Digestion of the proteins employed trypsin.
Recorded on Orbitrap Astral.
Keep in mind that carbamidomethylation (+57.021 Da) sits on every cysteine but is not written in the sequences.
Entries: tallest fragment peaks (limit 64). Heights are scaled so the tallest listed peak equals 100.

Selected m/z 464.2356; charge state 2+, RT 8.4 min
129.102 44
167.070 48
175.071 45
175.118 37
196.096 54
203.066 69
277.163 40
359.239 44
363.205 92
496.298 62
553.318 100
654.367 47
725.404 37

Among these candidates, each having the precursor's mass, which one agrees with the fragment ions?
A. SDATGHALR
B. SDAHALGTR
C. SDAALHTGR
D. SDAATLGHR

Selected: A, SDATGHALR.

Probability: 99%
Peak assignments: 175.071: a2; 175.118: y1; 203.066: b2; 277.163: y5++; 359.239: y3; 363.205: y7++; 496.298: y4; 553.318: y5; 654.367: y6; 725.404: y7